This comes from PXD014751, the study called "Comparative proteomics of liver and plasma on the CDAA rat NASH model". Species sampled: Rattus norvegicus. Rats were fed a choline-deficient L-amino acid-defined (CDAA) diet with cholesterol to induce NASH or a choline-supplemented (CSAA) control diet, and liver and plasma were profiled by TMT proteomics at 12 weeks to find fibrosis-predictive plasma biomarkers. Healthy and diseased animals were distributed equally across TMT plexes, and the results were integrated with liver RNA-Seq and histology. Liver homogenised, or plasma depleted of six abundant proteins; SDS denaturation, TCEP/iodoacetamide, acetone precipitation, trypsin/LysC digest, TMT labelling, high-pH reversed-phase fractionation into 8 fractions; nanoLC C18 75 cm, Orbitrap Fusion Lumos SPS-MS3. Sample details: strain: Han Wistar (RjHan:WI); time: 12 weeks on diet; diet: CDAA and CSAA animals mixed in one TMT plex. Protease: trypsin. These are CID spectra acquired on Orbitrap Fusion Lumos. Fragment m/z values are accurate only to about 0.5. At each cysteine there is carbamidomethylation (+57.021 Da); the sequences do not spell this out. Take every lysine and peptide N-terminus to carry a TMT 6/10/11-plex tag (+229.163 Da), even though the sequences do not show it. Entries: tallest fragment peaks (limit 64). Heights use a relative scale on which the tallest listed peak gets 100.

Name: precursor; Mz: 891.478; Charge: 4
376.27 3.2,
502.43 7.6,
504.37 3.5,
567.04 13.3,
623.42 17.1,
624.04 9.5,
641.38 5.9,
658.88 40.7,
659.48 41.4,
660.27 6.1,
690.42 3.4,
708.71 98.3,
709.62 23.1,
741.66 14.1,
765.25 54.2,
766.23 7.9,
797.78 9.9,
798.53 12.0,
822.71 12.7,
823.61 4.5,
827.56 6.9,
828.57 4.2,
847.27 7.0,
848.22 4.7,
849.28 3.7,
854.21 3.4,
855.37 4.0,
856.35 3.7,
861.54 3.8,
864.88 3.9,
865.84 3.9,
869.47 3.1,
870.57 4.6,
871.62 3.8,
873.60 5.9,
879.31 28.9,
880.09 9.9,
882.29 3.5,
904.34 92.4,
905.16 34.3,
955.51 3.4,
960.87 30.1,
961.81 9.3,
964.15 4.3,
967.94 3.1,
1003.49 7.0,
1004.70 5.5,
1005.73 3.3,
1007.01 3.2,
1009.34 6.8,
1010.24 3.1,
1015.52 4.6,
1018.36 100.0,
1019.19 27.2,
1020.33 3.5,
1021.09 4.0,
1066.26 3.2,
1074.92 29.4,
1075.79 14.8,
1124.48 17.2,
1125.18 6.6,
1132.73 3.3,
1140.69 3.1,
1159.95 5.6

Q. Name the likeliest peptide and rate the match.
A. M[Oxidation]VEEIGVELAVLDLPDLPEDELAHSVQK (prob. 99%)

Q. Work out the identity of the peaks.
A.
1018.36 → y16++
904.34 → b6 or y14++
658.88 → b10++
960.87 → y15++
1074.92 → y17++
879.31 → b14++
1124.48 → y18++
623.42 → b9++
741.66 → y11++
567.04 → b8++
822.71 → b13++
1003.49 → b7
827.56 → y5
828.57 → y5 iso1
504.37 → y2
690.42 → y4
1132.73 → b8
376.27 → y1
1140.69 → y8

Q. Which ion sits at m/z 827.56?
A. The m/z 827.56 peak is y5, meaning the last 5 residues (HSVQK), charge 1+.

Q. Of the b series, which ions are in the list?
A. b7, b8, b9, b10, b13 and b14.